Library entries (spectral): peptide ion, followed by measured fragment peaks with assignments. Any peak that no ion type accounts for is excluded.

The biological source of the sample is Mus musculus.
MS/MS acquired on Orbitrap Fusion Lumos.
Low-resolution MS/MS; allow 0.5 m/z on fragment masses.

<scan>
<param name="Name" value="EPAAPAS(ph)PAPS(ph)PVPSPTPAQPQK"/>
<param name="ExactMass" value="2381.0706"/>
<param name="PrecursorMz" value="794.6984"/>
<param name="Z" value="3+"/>
<m_z>147.1 199.1 369.2 372.2 373.2 434.0 500.3 571.5 606.4 668.4 669.4 769.4 774.4 775.4 866.5 867.5 872.4 953.5 954.5 1050.6 1051.6</m_z>
<rel_int>15.0 29.2 11.4 67.3 19.6 40.5 13.8 11.6 12.8 100.0 39.1 23.8 22.9 13.1 65.8 30.4 11.6 21.6 16.7 64.7 51.7</rel_int>
<annotation>"y1" "a2" "b4" "y3" "y3 iso1" "y8²⁺" "y4" "y5" "b7-H3PO4" "y6" "y6 iso1" "y7" "b9-H3PO4" "b9-H3PO4 iso1" "y8" "y8 iso1" "b9" "y9" "y9 iso1" "y10" "y10 iso1"</annotation>
</scan>
Reliability: 99%